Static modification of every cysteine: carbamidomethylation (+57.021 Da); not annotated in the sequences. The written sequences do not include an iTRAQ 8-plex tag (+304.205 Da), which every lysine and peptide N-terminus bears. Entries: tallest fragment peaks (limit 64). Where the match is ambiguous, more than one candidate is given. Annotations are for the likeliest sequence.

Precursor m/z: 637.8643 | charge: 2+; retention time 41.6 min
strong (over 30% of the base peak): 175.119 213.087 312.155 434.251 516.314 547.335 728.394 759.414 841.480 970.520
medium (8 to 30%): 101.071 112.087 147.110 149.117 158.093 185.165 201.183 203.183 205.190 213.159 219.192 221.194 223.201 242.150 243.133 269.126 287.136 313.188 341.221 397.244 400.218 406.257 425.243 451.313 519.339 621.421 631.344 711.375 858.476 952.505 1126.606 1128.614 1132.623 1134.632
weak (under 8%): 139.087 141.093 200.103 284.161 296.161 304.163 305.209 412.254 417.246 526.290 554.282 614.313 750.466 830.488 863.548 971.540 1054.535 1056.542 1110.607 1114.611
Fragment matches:
175.119	y1 +R
304.163	y2 +E
417.246	y3 +L
516.314	y4 +V
631.344	y5 +D
728.394	y6 +P
841.480	y7 +L
434.251	b1 +E
547.335	b2 +L
759.414	b4 +PD
858.476	b5 +V
158.093	y1-NH3
287.136	y2-NH3
400.218	y3-NH3
614.313	y5-NH3
711.375	y6-NH3
406.257	a1
519.339	a2
830.488	a5
185.165	VL-CO internal
213.087	PD internal
213.159	VL internal
243.133	LE internal
312.155	PDV internal
425.243	LPDV internal
554.282	PDVLE internal
112.087	immonium R-NH3
Call: ELPDVLER (0.99)
Monoisotopic mass: 1273.7185 Da
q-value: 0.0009
Observed mass: 1273.714 Da

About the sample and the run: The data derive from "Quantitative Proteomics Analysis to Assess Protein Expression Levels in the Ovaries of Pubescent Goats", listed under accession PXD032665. Sample: Capra hircus. Experimental condition: strain: Anhui white goat; material: ovary; itraq mix: prepubertal and pubertal ovaries. Protein cleavage by trypsin. Data were collected on Q Exactive HF.